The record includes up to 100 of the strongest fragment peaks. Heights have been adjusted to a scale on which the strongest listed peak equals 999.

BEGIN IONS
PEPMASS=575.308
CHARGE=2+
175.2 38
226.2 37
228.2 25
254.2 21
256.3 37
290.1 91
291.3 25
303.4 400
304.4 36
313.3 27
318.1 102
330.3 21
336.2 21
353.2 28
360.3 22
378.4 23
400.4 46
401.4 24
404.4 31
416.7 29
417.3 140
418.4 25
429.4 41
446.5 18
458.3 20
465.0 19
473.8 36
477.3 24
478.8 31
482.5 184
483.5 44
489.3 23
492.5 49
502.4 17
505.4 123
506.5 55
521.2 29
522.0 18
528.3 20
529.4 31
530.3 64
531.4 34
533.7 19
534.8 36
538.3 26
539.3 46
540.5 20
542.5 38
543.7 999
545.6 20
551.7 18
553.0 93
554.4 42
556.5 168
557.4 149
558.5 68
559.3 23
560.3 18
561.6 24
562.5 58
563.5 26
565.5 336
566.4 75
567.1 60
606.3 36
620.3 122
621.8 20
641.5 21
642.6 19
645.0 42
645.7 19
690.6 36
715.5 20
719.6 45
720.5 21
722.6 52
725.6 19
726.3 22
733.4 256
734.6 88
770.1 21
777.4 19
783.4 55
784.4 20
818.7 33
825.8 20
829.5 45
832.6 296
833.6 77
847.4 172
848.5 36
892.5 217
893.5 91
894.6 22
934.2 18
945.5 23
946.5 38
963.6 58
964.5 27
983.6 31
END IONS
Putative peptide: (cam)-M(ox)LVLDSDKR
Estimated probability: 90%
Elemental formula: C47H84N14O17S
Explained intensity: 30%
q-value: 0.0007
Source protein: Mitogen-activated protein kinase 14 (Mapk14, P47811)
Peak annotations:
* 303.4 = y_2
* 832.6 = y_7
* 733.4 = y_6
* 847.4 = b_7
* 417.3 = b_3
* 505.4 = y_4
* 620.3 = y_5
* 318.1 = b_2
* 290.1 = a_2
* 833.6 = y_7 iso1
* 530.3 = b_4
* 506.5 = y_4 iso1
* 175.2 = y_1
* 848.5 = b_7 iso1
* 945.5 = y_8

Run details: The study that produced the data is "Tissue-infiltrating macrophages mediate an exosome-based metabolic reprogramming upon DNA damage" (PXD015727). Material from Mus musculus was analysed. Sample details: run type: fraction series; material: bone marrow-derived macrophage conditioned medium; medium: serum-free medium; time: 24 hours culture; extract: SDS-PAGE gel slices, in-gel trypsin digest. Digestion: trypsin. Recorded on LTQ Orbitrap. Low-resolution MS/MS; allow 0.5 m/z on fragment masses.